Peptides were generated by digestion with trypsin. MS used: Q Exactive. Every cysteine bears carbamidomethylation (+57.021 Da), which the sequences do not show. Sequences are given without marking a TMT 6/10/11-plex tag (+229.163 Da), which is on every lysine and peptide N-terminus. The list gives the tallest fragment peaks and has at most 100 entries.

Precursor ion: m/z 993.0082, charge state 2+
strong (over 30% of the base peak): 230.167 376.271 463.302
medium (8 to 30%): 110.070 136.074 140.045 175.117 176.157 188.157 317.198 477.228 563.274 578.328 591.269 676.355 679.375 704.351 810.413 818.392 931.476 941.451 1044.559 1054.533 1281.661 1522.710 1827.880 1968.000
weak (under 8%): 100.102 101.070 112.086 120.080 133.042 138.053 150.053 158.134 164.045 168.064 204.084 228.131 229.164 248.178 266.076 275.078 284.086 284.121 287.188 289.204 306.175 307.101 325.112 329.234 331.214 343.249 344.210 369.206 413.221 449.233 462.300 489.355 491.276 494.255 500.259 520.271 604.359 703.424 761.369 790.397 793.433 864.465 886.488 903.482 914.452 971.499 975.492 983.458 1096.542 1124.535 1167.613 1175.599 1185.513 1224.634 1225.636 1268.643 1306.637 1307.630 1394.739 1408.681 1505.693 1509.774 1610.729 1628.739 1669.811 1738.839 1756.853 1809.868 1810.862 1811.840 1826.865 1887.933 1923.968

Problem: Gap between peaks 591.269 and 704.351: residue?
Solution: The separation is 113.082, consistent with leucine or isoleucine (L/I) at residue mass 113.084.

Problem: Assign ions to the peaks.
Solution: 376.271 [y1] | 463.302 [y2] | 578.328 [y3] | 679.375 [y4] | 810.413 [y5] | 941.451 [y6] | 1054.533 [y7] | 1167.613 [y8] | 1224.634 [y9] | 1281.661 [y10] | 1394.739 [y11] | 317.198 [b1] | 477.228 [b2] | 591.269 [b3] | 704.351 [b4] | 761.369 [b5] | 818.392 [b6] | 931.476 [b7] | 1044.559 [b8] | 1175.599 [b9] | 1306.637 [b10] | 1522.710 [b12] | 914.452 [b7-NH3] | 1505.693 [b12-NH3] | 289.204 [a1] | 449.233 [a2] | 563.274 [a3] | 676.355 [a4] | 790.397 [a6] | 903.482 [a7] | 228.131 [NI internal] | 275.078 [CN internal] | 133.042 [Imm-C(cam)] | 230.167 [intact tag]

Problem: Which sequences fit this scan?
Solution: SCNIGGIIMMTDSK
Est. probability: 0.99